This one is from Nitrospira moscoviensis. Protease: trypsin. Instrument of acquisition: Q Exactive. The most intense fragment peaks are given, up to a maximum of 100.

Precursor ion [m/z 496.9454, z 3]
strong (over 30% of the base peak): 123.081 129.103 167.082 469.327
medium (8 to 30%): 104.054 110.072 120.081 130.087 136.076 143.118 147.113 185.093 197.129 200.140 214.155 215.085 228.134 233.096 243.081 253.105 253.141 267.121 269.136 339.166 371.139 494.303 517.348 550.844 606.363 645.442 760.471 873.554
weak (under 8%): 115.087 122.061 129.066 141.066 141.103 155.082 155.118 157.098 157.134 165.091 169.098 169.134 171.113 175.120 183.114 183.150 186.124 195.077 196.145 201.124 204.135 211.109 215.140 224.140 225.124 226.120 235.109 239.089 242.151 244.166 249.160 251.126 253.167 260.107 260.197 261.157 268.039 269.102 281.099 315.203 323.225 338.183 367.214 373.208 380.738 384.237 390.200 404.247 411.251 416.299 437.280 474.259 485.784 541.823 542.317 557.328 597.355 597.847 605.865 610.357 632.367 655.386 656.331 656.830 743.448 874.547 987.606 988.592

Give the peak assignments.
m/z 129.103: y1-H2O
m/z 147.113: y1
m/z 130.087: y1-NH3
m/z 760.471: y6
m/z 606.363: y10-NH3++
m/z 645.442: y5
m/z 517.348: y4
m/z 371.139: b3-H2O
m/z 233.096: a2
m/z 200.140: y3-NH3++
m/z 494.303: y8++
m/z 243.081: b2-H2O
m/z 550.844: y9++
m/z 104.054: immonium M
m/z 873.554: y7
m/z 987.606: y8
m/z 437.280: y7++
m/z 485.784: y8-NH3++
m/z 380.738: y6++
m/z 260.197: y2
m/z 416.299: y3
m/z 605.865: y10-H2O++
m/z 743.448: y6-NH3
m/z 323.225: y5++

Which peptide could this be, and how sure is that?
EMQLNLDKTRIK (almost certain)

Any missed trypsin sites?
2 missed, following K8 and R10.